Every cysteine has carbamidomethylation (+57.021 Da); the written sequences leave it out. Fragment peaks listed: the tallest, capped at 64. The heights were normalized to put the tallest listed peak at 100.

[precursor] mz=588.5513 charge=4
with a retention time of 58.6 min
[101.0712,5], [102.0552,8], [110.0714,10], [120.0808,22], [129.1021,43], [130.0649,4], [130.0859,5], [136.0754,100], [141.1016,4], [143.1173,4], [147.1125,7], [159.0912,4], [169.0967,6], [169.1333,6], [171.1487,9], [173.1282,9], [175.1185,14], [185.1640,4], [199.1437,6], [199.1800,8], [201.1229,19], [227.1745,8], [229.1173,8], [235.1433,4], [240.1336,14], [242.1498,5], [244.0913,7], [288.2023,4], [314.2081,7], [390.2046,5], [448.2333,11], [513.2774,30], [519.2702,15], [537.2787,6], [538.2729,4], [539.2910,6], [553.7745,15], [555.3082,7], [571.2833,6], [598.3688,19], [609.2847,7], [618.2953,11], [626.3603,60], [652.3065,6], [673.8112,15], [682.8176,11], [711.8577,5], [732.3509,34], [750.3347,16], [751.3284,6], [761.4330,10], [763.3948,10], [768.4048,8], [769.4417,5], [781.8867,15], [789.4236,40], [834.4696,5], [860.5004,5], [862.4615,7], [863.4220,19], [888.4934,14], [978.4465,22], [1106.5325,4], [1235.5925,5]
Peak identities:
175.12,y1
288.20,y2
448.23,y3
519.27,y4
750.33,y6
863.42,y7
978.45,y8
1106.53,y9
553.77,y9(2+)
1235.59,y10
618.30,y10(2+)
682.82,y11(2+)
732.35,y12(2+)
781.89,y13(2+)
513.28,b4
626.36,b5
789.42,b6
888.49,b7
609.28,y10-H2O(2+)
673.81,y11-H2O(2+)
598.37,a5
761.43,a6
860.50,a7
171.15,internal VV-CO
199.14,internal VV
201.12,internal VE-CO
229.12,internal VE
244.09,internal EN
102.06,immonium E
136.08,immonium Y
Interpretation: RLENLYVVEEKDLCAACLR
Reliability: high
Mods: only the fixed ones; Formula: C100H167N29O32S2; Share of listed intensity explained: 68%; Protein match: Leucine-rich repeat-containing protein 18 (LRRC18, Q8N456); Precursor neutral mass: 2350.176 Da; Order not shown by the fragments: R1-N4, C14-A15

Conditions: Organism: Homo sapiens. Sample details: material: ejaculated spermatozoa. Cleaved with trypsin. Fragmentation | HCD.